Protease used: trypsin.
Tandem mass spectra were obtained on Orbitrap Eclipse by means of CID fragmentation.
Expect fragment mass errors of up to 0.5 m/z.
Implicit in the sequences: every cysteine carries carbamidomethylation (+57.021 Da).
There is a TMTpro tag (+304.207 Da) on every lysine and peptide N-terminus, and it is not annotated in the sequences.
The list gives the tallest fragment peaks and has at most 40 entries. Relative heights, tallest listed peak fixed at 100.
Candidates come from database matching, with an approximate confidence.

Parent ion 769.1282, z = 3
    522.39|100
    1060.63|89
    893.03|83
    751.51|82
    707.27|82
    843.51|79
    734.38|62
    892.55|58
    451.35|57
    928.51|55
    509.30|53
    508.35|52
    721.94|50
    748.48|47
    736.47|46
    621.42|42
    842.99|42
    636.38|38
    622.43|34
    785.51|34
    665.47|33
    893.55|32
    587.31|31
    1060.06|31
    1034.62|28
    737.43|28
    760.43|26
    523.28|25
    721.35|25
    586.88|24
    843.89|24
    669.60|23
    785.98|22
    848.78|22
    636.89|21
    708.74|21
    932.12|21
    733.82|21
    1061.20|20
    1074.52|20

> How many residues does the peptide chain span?
It contains 16 residues.

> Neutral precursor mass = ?
By the relation M = (m/z − 1.00728) × 3, M is 2304.363 Da.

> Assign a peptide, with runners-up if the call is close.
#1 RVDEVLGVVGLQDVAK - 99%

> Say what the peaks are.
m/z 451.35: y1
m/z 522.39: y2
m/z 523.28: y2 iso1
m/z 587.31: b8++
m/z 621.42: y3
m/z 636.38: b9++
m/z 721.94: b11++
m/z 736.47: y4
m/z 737.43: y4 iso1
m/z 751.51: y12++
m/z 785.51: b12++
m/z 842.99: b13++
m/z 892.55: b14++
m/z 928.51: b15++
m/z 1034.62: y7

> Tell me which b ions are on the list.
b8, b9, b11, b12, b13, b14 and b15.

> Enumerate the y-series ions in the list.
y1, y2, y3, y4, y7 and y12.